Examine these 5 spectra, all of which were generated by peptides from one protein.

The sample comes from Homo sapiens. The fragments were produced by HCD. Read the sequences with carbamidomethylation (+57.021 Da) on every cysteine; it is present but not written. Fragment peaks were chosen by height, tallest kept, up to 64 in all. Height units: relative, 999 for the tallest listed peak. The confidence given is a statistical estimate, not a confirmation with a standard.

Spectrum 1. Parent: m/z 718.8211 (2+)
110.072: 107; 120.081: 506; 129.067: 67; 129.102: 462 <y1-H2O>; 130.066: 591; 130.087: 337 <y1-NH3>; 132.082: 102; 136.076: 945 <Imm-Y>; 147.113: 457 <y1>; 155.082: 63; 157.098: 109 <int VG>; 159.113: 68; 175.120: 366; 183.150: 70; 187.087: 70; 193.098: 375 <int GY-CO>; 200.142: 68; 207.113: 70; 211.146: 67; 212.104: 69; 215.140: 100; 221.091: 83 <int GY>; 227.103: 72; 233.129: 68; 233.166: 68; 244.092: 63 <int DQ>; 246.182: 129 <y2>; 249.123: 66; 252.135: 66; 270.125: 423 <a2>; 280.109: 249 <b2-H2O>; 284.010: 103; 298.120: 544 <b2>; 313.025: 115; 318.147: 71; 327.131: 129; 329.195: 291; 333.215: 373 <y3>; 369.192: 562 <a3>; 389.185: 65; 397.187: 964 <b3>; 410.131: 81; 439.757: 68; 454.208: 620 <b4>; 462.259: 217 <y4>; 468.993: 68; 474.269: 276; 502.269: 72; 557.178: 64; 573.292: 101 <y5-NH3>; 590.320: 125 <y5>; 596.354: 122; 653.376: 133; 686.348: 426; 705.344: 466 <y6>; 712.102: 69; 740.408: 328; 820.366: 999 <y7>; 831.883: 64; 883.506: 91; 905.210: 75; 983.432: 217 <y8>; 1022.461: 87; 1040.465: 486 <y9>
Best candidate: (-17.03)-QWVGYDDQESVK
Confidence: 0.99

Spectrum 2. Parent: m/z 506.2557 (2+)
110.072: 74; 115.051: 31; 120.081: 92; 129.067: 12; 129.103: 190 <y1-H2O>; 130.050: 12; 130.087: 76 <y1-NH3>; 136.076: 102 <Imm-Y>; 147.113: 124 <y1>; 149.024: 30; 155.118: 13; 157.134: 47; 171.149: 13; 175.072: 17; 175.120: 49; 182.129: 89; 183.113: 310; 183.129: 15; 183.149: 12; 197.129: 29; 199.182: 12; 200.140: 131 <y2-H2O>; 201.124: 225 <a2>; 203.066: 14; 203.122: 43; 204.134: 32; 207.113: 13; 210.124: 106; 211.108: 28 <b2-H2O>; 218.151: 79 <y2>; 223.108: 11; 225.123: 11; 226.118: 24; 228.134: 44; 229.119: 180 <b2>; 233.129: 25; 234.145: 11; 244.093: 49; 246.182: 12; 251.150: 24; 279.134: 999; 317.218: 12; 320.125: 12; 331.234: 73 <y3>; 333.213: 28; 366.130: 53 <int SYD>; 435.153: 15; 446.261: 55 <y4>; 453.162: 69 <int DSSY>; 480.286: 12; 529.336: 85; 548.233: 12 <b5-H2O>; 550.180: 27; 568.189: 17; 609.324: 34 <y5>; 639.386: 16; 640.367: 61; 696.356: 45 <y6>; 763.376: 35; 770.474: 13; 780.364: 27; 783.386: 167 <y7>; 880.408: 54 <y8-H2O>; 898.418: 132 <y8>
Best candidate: IDSSYDIAK
Confidence: 0.99

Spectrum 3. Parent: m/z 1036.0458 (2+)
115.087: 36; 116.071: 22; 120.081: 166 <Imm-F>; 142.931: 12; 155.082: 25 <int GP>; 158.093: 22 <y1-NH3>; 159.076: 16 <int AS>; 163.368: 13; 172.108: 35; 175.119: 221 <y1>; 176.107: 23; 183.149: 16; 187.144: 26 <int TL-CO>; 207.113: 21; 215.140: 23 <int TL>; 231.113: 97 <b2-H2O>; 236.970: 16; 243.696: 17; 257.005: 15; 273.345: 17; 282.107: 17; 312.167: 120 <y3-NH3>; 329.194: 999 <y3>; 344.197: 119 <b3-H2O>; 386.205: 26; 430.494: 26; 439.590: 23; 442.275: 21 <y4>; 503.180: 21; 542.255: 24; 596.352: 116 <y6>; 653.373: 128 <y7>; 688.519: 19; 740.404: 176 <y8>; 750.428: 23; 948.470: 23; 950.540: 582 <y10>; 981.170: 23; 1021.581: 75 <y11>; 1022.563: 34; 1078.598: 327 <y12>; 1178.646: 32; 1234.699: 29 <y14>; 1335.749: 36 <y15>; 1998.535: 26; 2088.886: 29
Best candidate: FTLASSETGVGAPISGPGIPGR
Confidence: 0.99

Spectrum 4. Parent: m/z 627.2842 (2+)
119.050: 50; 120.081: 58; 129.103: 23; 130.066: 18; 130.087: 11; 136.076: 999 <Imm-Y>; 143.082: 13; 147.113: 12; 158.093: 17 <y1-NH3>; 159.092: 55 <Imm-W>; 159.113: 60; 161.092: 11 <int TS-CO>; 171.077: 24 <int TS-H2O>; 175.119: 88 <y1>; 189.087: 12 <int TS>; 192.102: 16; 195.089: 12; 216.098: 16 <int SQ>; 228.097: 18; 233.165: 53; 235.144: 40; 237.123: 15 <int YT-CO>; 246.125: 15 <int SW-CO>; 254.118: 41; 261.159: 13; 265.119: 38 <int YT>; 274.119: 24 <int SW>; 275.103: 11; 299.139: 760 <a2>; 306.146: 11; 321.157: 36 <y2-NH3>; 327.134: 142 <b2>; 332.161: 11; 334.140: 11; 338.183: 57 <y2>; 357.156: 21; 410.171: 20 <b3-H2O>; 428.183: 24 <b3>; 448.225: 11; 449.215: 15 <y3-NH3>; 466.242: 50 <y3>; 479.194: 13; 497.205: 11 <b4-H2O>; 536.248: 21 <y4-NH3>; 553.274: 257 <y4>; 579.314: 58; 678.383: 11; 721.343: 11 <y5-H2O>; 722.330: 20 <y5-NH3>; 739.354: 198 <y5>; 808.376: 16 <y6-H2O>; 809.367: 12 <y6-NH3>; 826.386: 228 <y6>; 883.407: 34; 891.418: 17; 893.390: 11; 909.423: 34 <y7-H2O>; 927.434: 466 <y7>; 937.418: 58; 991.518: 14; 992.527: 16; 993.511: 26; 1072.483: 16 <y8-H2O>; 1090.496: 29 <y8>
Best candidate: YYTSWSQYR
Confidence: 0.99

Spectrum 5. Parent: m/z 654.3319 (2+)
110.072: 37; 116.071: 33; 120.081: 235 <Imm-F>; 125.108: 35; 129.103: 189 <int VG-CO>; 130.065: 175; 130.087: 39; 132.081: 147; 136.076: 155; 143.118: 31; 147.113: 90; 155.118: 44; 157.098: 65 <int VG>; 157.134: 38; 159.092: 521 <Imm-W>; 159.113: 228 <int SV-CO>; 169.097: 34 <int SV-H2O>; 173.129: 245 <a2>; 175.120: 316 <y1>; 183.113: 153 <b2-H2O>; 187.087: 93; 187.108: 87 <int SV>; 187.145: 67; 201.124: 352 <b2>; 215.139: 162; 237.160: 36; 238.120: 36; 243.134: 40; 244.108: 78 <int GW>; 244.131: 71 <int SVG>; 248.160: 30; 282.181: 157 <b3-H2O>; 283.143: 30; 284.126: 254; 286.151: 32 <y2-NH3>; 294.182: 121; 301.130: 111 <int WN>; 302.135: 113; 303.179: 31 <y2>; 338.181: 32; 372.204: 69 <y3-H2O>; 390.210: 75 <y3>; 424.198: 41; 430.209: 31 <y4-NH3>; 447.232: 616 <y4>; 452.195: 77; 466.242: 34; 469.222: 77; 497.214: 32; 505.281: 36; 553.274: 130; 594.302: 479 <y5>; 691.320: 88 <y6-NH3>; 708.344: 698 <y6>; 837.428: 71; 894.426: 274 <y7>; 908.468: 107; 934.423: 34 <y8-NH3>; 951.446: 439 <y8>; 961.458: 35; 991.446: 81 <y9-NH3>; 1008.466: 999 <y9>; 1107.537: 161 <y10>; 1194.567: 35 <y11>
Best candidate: LSVGGWNFGSQR
Confidence: 0.99

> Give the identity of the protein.
Chitinase-3-like protein 1 (CHI3L1, P36222).

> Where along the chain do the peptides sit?
YYTSWSQYR (27-35), LSVGGWNFGSQR (94-105), IDSSYDIAK (185-193), FTLASSETGVGAPISGPGIPGR (265-286), QWVGYDDQESVK (324-335).

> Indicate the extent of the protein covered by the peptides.
The sequence coverage is 64 of 383 residues, equal to 17%.